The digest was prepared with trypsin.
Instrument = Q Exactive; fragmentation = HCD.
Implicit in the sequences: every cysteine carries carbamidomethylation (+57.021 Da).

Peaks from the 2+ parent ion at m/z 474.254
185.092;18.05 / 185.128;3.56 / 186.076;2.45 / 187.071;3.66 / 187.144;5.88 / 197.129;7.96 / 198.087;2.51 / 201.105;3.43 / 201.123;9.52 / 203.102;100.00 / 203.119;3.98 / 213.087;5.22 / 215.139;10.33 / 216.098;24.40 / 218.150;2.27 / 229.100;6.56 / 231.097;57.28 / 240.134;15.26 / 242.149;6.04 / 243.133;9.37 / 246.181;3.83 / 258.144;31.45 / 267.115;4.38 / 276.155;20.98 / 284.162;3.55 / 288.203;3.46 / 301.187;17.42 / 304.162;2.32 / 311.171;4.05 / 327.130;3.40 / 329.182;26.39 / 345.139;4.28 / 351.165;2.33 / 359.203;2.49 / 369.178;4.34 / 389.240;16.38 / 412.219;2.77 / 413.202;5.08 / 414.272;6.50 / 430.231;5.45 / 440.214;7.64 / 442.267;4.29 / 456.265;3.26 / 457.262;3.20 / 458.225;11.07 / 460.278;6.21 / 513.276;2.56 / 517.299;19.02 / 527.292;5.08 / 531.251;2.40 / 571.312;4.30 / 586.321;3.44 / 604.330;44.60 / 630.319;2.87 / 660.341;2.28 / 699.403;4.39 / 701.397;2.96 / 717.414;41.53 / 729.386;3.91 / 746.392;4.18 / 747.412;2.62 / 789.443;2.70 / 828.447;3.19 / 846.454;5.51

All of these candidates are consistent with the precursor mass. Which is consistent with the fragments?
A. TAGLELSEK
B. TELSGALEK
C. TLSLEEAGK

B = TELSGALEK.

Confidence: 0.99
Marked peaks: 276.155 -> y2, 389.240 -> y3, 460.278 -> y4, 517.299 -> y5, 604.330 -> y6, 717.414 -> y7, 846.454 -> y8, 231.097 -> b2, 258.144 -> y2-H2O, 442.267 -> y4-H2O, 586.321 -> y6-H2O, 699.403 -> y7-H2O, 828.447 -> y8-H2O, 213.087 -> b2-H2O, 413.202 -> b4-H2O, 203.102 -> a2, 185.128 -> internal AL, 198.087 -> internal SGA-H2O, 201.123 -> internal LS, 215.139 -> internal EL-CO, 216.098 -> internal SGA, 242.149 -> internal GAL, 243.133 -> internal EL, 329.182 -> internal LSGA